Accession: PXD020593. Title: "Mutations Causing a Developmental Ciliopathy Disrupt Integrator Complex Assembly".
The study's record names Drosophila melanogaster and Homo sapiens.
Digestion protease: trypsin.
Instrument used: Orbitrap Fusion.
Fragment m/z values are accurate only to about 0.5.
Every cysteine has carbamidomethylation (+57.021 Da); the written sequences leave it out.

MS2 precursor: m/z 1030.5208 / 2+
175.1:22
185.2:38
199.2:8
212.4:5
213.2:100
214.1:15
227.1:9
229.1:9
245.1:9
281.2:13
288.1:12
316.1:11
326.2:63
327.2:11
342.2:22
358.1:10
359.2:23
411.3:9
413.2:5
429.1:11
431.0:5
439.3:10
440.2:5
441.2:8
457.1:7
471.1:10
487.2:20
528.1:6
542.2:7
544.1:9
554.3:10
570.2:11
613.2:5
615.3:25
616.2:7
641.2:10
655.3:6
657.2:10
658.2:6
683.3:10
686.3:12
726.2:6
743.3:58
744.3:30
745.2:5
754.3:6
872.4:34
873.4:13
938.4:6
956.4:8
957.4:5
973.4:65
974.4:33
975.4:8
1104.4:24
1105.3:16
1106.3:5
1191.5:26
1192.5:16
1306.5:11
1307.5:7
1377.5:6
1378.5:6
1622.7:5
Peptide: IVILDEADSMTEGAQQALR (0.99)
Modifications: none | Chemical formula: C86H146N24O32S | Error: +0.7 ppm | Cleavages seen: 17 of 18 | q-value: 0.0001 | Protein's organism: Drosophila melanogaster | Residues whose order the peaks leave open: I1-V2
Matched peaks: y1 = 175.1, y2 = 288.1, y3 = 359.2, y4 = 487.2, y5 = 615.3, y6 = 686.3, y7 = 743.3, y8 = 872.4, y9 = 973.4, y10 = 1104.4, y11 = 1191.5, y12 = 1306.5, y13 = 1377.5, b2 = 213.2, b3 = 326.2, b4 = 439.3, b5 = 554.3, b6 = 683.3, b7 = 754.3, y3-NH3 = 342.2, b9-H2O = 938.4, a2 = 185.2, a4 = 411.3, a6 = 655.3, b9 or y9-NH3 = 956.4, y5 isotope = 616.2, y7 isotope = 744.3, y8 isotope = 873.4, y9 isotope = 974.4, y10 isotope = 1105.3, y11 isotope = 1192.5, y12 isotope = 1307.5, y13 isotope = 1378.5